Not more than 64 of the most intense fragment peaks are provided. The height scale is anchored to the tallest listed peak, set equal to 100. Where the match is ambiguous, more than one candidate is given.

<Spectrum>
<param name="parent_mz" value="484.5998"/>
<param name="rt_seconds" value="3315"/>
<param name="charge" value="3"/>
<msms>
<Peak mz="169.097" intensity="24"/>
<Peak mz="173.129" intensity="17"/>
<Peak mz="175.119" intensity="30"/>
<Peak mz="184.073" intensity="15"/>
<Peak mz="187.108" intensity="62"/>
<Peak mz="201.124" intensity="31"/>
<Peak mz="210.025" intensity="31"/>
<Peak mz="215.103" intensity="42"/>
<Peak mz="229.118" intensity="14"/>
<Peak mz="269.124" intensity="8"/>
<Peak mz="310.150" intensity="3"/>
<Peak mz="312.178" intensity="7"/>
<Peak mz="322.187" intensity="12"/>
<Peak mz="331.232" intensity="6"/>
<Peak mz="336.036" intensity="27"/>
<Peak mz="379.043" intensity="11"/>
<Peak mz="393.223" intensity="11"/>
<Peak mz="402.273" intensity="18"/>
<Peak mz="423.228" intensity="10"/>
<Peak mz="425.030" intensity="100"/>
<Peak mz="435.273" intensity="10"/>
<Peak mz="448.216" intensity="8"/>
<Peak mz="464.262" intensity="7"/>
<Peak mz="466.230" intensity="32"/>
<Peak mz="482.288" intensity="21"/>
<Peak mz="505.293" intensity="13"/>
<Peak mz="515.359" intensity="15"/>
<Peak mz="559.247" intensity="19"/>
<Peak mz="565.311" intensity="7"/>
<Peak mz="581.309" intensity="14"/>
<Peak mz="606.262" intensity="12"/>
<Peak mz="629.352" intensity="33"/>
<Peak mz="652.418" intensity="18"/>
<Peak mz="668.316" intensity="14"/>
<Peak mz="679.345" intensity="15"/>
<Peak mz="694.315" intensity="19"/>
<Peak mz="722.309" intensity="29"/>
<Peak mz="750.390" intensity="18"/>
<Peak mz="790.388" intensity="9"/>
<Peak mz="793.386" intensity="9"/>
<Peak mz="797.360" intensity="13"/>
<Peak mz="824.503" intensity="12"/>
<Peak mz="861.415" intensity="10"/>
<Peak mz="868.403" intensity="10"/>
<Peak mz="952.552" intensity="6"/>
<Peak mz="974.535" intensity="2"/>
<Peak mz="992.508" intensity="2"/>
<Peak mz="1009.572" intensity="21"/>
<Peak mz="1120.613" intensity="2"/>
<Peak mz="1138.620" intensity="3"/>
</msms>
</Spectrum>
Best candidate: VDVEGGATAHIAALK
Posterior probability: 99%
Modifications: none
Calculated monoisotopic mass: 1450.7780 Da
Mass error: -0.3 ppm
Explained intensity: 28%
Protein match: Complement component C7 (CO7, B5X0R1)
Organism: Salmo salar
Neutral mass: 1450.778 Da
Residues the ladder does not order: V1-D2, G6-A7, T8-A9, A13-K15
Annotation:
ion	m/z
a2	187.11
b2	215.10
int TAH	310.15
int AHI	322.19
y3	331.23
int AHIA	393.22
y4	402.27
y11(2+)	505.29
y5	515.36
y6	652.42
y8	824.50
y10	952.55
y11	1009.57
y12-H2O	1120.61
y12	1138.62

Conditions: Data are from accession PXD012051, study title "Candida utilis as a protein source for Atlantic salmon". The sample material stems from Salmo salar. Recorded for this sample: material: blood plasma. The proteins were cleaved with trypsin. Instrument | Q Exactive.